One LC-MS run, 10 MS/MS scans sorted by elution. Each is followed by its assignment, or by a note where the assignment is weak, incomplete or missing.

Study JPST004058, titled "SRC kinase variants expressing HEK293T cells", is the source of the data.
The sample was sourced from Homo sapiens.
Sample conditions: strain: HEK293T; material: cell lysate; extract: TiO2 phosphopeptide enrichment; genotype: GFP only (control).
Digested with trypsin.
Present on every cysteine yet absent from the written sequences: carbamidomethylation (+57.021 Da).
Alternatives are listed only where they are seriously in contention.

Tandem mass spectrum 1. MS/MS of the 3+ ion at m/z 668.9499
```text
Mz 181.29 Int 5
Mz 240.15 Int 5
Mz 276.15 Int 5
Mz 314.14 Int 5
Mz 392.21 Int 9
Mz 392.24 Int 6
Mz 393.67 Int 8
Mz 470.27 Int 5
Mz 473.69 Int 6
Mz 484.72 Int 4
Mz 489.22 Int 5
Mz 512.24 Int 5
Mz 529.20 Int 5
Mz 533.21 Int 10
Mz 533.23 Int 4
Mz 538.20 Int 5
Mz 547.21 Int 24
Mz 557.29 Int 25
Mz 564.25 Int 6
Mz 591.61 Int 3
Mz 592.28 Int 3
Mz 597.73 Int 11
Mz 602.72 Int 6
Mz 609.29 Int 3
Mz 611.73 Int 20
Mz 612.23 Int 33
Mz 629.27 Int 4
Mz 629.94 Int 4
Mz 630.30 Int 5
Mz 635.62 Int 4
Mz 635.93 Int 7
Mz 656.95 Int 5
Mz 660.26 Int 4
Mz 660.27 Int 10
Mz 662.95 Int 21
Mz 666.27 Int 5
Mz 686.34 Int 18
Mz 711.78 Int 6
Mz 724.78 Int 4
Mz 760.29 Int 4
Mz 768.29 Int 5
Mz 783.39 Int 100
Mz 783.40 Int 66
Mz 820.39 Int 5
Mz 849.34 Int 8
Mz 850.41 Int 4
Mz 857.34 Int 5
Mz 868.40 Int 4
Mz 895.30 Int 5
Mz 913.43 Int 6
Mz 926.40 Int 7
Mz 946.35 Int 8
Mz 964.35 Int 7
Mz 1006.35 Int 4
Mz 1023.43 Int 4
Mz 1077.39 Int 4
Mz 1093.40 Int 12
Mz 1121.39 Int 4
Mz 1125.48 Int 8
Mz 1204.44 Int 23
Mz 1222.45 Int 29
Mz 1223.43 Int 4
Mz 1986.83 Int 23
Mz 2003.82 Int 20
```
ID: TPS[Phospho]PKEEDEEPESPPEK
Estimated probability: 0.55
Alternatives: T[Phospho]PSPKEEDEEPESPPEK 0.45
Protein: Nuclear ubiquitous casein and cyclin-dependent kinase substrate 1 (NUCKS1, Q9H1E3)
Species: Homo sapiens
Identified fragments, taking the likeliest candidate: 276.15: y2+ | 314.14: PES internal | 470.27: y4+ | 473.69: b8-H2O++ | 512.24: y9-H2O++ | 538.20: b9-H2O++ | 547.21: b9++ | 557.29: y5+ | 602.72: b10-H2O++ | 611.73: b10++ | 660.26: b11++ | 662.95: p-H2O+++ | 686.34: y6+ | 724.78: b12++ | 768.29: b13++ | 783.39: y7+ | 849.34: b7+ | 946.35: b8-H2O+ | 964.35: b8+ | 1093.40: b9+ | 1204.44: b10-H2O+ | 1222.45: b10+

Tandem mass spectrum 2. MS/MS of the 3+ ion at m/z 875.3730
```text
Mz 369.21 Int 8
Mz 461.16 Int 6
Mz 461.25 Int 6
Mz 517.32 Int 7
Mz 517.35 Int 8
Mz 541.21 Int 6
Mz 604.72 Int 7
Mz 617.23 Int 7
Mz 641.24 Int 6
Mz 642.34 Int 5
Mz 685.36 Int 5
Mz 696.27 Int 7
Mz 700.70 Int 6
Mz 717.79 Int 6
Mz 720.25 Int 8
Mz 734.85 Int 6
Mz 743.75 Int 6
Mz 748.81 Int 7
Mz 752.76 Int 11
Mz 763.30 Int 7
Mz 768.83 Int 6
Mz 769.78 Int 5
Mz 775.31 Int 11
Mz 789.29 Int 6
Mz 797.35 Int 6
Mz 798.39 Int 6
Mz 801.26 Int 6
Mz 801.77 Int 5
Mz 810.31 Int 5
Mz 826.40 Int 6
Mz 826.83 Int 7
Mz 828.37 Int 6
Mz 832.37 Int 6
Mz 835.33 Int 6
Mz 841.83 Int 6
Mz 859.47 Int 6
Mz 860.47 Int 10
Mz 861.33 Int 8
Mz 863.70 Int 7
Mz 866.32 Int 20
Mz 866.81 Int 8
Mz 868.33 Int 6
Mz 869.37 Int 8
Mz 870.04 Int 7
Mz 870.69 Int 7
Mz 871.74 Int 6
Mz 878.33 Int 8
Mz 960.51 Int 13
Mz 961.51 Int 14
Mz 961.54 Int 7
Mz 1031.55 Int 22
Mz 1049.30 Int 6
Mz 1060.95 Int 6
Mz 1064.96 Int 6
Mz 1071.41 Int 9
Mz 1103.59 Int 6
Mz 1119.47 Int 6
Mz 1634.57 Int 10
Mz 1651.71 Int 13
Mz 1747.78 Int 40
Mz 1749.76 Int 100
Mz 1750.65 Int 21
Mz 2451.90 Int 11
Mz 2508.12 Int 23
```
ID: MAEESSSSSSSSS[Phospho]PTAATSQQQQLK
Estimated probability: 0.40
Alternatives: MAEESSSSSSSSSPT[Phospho]AATSQQQQLK 0.10
Identified fragments, taking the likeliest candidate: 461.16: b4+ | 617.23: b6-H2O+ | 642.34: y12-NH3++ | 685.36: y13-H3PO4++ | 859.47: y7+ | 869.37: p-H2O+++ | 878.33: b9-H2O+ | 960.51: y8+ | 961.51: y8+ iso1 | 1031.55: y9+

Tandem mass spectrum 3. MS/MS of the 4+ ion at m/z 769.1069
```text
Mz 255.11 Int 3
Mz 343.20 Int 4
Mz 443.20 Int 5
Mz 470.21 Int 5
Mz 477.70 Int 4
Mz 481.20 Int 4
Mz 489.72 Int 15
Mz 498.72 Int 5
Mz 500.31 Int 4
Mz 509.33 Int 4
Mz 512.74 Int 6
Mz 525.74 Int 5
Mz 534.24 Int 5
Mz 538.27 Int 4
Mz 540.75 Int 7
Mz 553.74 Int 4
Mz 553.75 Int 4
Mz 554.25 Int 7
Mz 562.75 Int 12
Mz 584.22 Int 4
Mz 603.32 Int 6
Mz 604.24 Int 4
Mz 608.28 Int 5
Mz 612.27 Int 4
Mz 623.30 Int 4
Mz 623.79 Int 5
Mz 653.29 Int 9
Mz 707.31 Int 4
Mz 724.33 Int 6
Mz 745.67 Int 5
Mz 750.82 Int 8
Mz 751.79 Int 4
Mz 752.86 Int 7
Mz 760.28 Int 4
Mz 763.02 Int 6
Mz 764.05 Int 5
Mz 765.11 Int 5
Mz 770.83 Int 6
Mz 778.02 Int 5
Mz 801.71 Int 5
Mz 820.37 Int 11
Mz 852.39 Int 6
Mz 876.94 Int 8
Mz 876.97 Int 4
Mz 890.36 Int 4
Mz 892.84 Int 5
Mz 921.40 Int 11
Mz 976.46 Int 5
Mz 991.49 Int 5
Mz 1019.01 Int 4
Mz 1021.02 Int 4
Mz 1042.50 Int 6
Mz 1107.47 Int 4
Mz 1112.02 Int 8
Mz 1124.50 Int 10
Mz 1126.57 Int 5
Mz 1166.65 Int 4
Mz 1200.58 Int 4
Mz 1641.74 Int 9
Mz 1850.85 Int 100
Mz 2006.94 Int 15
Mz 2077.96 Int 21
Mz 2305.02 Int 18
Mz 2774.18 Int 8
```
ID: EHASIDAQSGAGVPNPSTSAS[Phospho]PKKS[Phospho]PPPAK
Estimated probability: 0.55
Alternatives: EHASIDAQSGAGVPNPSTS[Phospho]ASPKKS[Phospho]PPPAK 0.10; EHASIDAQSGAGVPNPS[Phospho]TSASPKKS[Phospho]PPPAK 0.10; EHASIDAQSGAGVPNPST[Phospho]SASPKKS[Phospho]PPPAK 0.05
Identified fragments, taking the likeliest candidate: 470.21: b9++ | 489.72: b10-H2O++ | 498.72: b10++ | 534.24: b11++ | 538.27: b5+ | 553.74: b12-H2O++ | 562.75: b12++ | 653.29: b6+ | 724.33: b7+ | 820.37: y15++ | 852.39: b8+ | 876.94: y17-H3PO4++ | 921.40: b9-H2O+ | 1019.01: y21-H3PO4++ | 1107.47: b12-NH3+ | 1124.50: b12+ | 1126.57: y23-H3PO4++ | 1850.85: y17+ | 2006.94: y19+ | 2077.96: y20+

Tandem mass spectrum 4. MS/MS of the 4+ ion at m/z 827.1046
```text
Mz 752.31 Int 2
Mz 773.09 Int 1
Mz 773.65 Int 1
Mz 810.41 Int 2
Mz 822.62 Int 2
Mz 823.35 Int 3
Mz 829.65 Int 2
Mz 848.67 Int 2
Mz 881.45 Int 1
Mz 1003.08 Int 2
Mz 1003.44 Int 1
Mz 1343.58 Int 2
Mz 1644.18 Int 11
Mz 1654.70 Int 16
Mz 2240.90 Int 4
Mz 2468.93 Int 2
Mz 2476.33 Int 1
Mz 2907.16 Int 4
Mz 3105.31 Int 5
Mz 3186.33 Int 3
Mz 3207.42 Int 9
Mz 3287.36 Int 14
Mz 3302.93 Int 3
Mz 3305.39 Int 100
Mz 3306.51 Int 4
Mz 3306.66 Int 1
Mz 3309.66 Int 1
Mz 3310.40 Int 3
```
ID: EAVVDLHADDSRIS[Phospho]EDETERNGDDGTHDK
Estimated probability: 0.20
Alternatives: EAVVDLHADDS[Phospho]RISEDETERNGDDGTHDK 0.15; EAVVDLHADDSRISEDETERNGDDGT[Phospho]HDK 0.15; EAVVDLHADDSRISEDET[Phospho]ERNGDDGTHDK 0.10
Identified fragments, taking the likeliest candidate: 2240.90: y19+ | 2907.16: b26+ | 3105.31: y27+ | 3305.39: p+

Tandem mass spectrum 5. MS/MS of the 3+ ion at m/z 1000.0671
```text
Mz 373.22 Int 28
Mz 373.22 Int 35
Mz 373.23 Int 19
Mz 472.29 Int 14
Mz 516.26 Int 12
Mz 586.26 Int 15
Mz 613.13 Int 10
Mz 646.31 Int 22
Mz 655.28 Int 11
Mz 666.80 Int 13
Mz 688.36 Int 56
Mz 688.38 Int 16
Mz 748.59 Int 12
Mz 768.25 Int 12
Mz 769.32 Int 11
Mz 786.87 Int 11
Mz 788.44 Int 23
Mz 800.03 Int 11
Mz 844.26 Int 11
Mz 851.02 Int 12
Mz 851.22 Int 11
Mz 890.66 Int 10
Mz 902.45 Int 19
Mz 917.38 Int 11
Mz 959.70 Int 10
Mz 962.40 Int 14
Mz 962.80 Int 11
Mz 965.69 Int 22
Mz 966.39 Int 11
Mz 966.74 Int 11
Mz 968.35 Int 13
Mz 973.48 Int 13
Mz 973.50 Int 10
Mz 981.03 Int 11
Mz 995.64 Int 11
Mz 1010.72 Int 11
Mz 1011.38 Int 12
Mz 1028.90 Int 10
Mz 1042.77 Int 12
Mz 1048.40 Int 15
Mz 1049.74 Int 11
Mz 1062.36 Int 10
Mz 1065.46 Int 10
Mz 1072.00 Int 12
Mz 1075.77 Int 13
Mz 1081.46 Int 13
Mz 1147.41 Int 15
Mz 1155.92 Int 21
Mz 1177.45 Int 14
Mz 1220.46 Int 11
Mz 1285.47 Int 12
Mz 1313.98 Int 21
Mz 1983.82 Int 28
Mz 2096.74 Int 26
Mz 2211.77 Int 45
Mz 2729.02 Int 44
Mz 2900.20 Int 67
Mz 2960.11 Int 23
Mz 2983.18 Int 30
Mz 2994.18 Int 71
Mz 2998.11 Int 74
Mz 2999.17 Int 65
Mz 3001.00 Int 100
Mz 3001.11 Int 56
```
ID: VTSPSSSSSSSSSDSES[Phospho]DDEADVSEVTPR
Estimated probability: 0.35
Alternatives: VTSPSSSSSSSSSDS[Phospho]ESDDEADVSEVTPR 0.20; VTSPSSSSS[Phospho]SSSSDSESDDEADVSEVTPR 0.05; VTSPSSSSSSSSS[Phospho]DSESDDEADVSEVTPR 0.05
Identified fragments, taking the likeliest candidate: 373.22: y3+ | 472.29: y4+ | 646.31: b7+ | 666.80: y12++ | 688.36: y6+ | 902.45: y8+ | 973.50: y9+ | 1081.46: b12+ | 1220.46: y23++ | 2096.74: b21+ | 2211.77: b22+

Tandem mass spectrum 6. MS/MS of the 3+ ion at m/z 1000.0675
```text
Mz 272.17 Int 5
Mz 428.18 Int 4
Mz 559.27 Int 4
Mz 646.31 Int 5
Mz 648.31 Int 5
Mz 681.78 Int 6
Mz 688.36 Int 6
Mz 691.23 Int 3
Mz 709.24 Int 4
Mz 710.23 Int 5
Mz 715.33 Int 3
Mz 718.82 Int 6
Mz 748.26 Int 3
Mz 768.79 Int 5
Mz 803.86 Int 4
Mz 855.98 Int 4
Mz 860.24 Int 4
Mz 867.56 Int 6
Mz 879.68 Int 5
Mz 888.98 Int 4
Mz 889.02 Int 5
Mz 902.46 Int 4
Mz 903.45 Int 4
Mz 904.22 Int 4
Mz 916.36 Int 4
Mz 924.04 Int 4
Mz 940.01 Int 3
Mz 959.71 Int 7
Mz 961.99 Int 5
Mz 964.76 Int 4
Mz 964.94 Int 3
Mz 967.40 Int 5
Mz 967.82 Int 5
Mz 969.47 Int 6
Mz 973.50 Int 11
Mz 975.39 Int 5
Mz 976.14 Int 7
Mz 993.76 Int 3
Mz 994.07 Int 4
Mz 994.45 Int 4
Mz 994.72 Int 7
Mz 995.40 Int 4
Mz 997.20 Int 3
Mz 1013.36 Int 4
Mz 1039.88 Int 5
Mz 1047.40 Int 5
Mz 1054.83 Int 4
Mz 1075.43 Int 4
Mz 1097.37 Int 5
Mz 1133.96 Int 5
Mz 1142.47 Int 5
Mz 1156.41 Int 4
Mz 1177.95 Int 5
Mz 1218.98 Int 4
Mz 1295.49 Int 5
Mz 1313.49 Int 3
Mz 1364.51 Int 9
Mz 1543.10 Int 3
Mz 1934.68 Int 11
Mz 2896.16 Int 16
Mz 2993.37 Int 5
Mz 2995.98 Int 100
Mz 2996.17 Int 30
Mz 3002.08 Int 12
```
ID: VTSPSSSSSSSSSDSES[Phospho]DDEADVSEVTPR
Estimated probability: 0.40
Alternatives: VTSPSSSSSSSSSDS[Phospho]ESDDEADVSEVTPR 0.15; VTSPSSSSSSSSS[Phospho]DSESDDEADVSEVTPR 0.10; VTSPSSSSSSSS[Phospho]SDSESDDEADVSEVTPR 0.10
Identified fragments, taking the likeliest candidate: 272.17: y2+ | 559.27: b6+ | 646.31: b7+ | 688.36: y6+ | 715.33: b8-H2O+ | 902.46: y8+ | 967.40: p-H3PO4+++ | 973.50: y9+ | 994.07: p-H2O+++ | 994.45: b11+

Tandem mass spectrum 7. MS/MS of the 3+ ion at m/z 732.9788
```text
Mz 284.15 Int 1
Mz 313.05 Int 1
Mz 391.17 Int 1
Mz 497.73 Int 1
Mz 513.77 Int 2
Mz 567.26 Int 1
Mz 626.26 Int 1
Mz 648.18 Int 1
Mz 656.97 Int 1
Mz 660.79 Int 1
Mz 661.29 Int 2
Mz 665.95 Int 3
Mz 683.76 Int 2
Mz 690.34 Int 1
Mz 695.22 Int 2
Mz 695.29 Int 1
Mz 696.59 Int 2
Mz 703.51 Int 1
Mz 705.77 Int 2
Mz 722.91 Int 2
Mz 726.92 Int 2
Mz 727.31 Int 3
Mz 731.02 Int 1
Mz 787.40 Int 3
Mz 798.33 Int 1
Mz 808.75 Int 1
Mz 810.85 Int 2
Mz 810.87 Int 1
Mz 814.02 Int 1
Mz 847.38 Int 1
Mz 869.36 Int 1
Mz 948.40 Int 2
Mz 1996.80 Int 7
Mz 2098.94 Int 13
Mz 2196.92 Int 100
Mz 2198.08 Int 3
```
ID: LSHS[Phospho]DEKPFECPICNQR
Estimated probability: 0.60
Alternatives: LS[Phospho]HSDEKPFECPICNQR 0.30
Protein: Vascular endothelial zinc finger 1 (VEZF1, Q14119)
Species: Homo sapiens
Identified fragments, taking the likeliest candidate: 660.79: y10++ | 690.34: y5+ | 705.77: b11++ | 727.31: p-NH3+++ | 787.40: y6+ | 810.85: b13++ | 1996.80: y15+ | 2196.92: p+

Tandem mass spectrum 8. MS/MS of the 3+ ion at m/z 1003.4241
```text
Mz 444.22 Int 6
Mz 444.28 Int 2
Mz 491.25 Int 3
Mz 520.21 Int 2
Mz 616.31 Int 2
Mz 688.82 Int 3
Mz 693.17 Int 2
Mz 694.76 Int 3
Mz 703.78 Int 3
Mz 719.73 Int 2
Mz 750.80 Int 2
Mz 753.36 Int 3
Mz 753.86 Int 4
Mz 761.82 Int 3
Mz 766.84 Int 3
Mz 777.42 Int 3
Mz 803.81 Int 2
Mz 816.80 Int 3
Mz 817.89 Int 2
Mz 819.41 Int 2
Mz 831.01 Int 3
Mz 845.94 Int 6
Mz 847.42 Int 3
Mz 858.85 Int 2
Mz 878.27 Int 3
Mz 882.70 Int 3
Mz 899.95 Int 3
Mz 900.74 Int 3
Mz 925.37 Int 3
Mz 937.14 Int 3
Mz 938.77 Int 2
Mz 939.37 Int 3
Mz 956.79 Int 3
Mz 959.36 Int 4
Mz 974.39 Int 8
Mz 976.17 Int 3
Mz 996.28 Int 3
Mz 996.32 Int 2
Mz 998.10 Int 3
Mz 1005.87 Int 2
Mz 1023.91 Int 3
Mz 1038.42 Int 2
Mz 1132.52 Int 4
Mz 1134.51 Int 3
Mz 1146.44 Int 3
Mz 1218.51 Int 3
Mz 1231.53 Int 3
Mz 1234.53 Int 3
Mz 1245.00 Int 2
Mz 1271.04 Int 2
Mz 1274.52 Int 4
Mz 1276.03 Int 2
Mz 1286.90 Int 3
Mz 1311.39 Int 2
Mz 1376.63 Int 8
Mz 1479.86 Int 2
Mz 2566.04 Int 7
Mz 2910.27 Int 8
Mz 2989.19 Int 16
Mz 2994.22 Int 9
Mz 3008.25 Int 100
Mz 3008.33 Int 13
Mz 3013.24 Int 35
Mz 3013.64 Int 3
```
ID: S[Phospho]EPVKEESS[Phospho]ELEQPFAQDTSSVGPDR
Estimated probability: 0.45
Alternatives: S[Phospho]EPVKEES[Phospho]SELEQPFAQDTSSVGPDR 0.35; SEPVKEES[Phospho]S[Phospho]ELEQPFAQDTSSVGPDR 0.05
Identified fragments, taking the likeliest candidate: 444.22: y4+ | 688.82: y13++ | 703.78: b12-H3PO4++ | 816.80: b13++ | 974.39: b16++ | 1038.42: b17++ | 1132.52: y11+ | 1146.44: b19++ | 1274.52: b22-NH3++ | 1376.63: y13+ | 3008.25: p+

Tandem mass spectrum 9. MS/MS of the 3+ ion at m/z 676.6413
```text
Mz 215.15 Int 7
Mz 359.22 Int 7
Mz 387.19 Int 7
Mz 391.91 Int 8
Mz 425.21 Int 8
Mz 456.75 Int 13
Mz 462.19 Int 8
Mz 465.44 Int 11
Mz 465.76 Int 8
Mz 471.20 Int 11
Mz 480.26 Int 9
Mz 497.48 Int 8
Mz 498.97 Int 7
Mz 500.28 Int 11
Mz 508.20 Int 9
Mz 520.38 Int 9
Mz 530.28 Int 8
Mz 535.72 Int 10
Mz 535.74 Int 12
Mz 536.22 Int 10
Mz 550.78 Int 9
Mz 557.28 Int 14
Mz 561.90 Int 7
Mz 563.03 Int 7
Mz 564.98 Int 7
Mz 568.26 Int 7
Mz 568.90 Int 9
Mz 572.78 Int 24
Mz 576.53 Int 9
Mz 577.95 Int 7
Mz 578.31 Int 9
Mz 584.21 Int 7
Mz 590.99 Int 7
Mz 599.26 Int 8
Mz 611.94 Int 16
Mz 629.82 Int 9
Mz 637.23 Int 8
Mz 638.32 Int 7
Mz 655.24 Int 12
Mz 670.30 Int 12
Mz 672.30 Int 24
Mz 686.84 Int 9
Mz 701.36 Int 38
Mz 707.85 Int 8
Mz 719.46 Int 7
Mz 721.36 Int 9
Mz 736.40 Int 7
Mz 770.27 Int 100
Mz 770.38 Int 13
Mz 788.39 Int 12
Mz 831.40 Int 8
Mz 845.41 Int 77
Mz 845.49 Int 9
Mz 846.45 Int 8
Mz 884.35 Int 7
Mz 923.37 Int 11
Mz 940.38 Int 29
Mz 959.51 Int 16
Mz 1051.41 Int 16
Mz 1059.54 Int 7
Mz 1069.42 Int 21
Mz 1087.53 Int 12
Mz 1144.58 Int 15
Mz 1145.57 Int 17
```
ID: ISHSLYSGIEGLDES[Phospho]PSR via the M+1 peak
Estimated probability: 0.90
Alternatives: none close
Modifications: phosphorylation on S15
Identified fragments: 387.19: SGIE internal | 425.21: b4+ | 462.19: y8-NH3++ | 508.20: y4-H2O+ | 572.78: b11++ | 637.23: y5-H2O+ | 655.24: y5+ | 670.30: p-H2O+++ | 672.30: y6-H3PO4+ | 686.84: b13++ | 701.36: b6+ | 770.27: y6+ | 770.38: b7-H2O+ | 788.39: b7+ | 845.41: b8+ | 940.38: y8+ | 1051.41: y9-H2O+ | 1059.54: a10+ | 1069.42: y9+ | 1087.53: b10+ | 1144.58: b11+ | 1145.57: b11+ iso1

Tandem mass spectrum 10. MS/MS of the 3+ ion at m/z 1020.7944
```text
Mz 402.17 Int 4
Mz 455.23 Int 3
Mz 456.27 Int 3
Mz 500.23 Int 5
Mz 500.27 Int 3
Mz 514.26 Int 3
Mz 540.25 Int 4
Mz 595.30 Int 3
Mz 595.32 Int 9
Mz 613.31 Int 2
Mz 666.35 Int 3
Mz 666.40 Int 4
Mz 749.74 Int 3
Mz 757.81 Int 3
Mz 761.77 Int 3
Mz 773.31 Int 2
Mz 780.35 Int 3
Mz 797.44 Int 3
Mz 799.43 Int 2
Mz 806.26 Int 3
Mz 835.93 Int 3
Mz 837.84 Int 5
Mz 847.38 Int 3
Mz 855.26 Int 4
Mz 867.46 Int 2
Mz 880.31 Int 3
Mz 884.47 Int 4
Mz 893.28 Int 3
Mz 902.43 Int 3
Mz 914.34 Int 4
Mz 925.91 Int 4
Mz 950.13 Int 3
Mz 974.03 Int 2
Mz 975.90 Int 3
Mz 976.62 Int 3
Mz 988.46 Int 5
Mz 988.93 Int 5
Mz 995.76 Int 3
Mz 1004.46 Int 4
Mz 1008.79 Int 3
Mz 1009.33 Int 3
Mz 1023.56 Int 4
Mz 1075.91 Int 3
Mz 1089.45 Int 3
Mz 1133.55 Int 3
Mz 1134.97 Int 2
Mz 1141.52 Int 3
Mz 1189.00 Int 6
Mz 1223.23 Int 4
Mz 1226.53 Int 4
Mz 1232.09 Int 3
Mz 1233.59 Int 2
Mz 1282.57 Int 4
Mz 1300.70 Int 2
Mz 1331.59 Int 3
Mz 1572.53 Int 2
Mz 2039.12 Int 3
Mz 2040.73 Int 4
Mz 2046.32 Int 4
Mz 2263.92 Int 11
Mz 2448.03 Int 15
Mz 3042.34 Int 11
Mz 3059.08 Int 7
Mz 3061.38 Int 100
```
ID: EVGDVIALSDITSSGAADRS[Phospho]QEPS[Phospho]PVGSR
Estimated probability: 0.40
Alternatives: EVGDVIALSDITSSGAADRSQEPS[Phospho]PVGS[Phospho]R 0.25; EVGDVIALSDITSSGAADRS[Phospho]QEPSPVGS[Phospho]R 0.10
Identified fragments, taking the likeliest candidate: 500.23: b5+ | 595.30: b6-H2O+ | 613.31: b6+ | 666.35: b7-H2O+ | 773.31: y13++ | 797.44: b8+ | 884.47: b9+ | 925.91: y18-H3PO4++ | 1004.46: b20-NH3++ | 1141.52: b22++ | 1189.00: y22++ | 1232.09: y24-H3PO4++ | 2263.92: y21+ | 2448.03: y23+